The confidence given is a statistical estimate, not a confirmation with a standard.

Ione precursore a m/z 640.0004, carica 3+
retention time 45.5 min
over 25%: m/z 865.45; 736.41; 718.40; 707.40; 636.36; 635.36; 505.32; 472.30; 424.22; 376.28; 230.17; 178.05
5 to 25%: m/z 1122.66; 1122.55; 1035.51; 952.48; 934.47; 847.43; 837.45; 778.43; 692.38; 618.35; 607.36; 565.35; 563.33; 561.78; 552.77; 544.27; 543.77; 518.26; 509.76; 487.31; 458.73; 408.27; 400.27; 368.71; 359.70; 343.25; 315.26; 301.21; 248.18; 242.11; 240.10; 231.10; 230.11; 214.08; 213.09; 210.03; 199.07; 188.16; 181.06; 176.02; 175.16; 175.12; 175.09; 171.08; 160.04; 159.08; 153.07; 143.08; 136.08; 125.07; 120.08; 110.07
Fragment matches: y1 (376.28) | y2 (505.32) | y3 (636.36) | y4 (707.40) | y5 (778.43) | b1 (343.25) | b2 (472.30) | b3 (635.36) | b4 (736.41) | b5 (865.45) | b6 (952.48) | y2-H2O (487.31) | y3-H2O (618.35) | b4-H2O (718.40) | b5-H2O (847.43) | b6-H2O (934.47) | b7-H2O (1035.51) | b8-H2O (1122.55) | a1 (315.26) | a3 (607.36) | a5 (837.45) | int. AA (143.08) | int. SA (159.08) | int. TE-H2O (213.09) | int. SAA (230.11) | int. TE (231.10) | Imm-Y (136.08) | whole tag (230.17)
Match: [TMT6plex]-IEYTESTSAAMEK[TMT6plex]
Reliability: confident
Elemental formula: C77[13C]8H138N16[15N]2O29S | Calculated monoisotopic mass: 1916.9807 Da | Precursor error: -0.7 ppm | Share of listed intensity explained: 70% | Cleavages seen: 11 of 12 | Order taken from the database: T7-S8

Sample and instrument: Digestion protease: trypsin.